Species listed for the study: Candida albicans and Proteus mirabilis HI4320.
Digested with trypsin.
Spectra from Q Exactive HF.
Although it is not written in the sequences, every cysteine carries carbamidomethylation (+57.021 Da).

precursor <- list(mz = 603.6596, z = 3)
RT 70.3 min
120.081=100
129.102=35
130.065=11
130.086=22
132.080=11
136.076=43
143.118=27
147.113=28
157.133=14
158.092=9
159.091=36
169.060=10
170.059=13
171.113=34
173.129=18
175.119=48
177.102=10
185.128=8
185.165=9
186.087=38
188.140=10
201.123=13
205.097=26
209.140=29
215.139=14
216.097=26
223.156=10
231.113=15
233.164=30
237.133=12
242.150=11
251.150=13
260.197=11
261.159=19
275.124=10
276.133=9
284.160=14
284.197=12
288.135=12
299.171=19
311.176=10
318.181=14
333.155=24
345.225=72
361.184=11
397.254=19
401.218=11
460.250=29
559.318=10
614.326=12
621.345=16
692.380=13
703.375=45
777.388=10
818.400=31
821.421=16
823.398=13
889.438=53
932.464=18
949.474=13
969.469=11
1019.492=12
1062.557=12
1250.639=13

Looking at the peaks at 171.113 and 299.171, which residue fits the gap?
The interval measures 128.058 and matches glutamine (Q), residue mass 128.059.

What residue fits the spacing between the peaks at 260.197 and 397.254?
Spacing 137.057 -> histidine (H), residue mass 137.059.

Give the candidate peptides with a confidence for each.
IGQFITSIQEASHHIK
Certainty: very high

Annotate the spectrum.
120.081: imm. F
129.102: y1-H2O
130.086: y1-NH3
143.118: a2
147.113: y1
171.113: b2
260.197: y2
299.171: b3
311.176: y5 2+
333.155: int GQF
397.254: y3
559.318: b5
621.345: y5
692.380: y6
821.421: y7
932.464: y8-NH3
949.474: y8
1062.557: y9
1250.639: y11
Likely interfering peptide: FGIADGSVDGLR (2+), giving y1 175.119, b2 205.097, b3 318.181, y3 345.225, y4 460.250, y7 703.375, y8 818.400, y9 889.438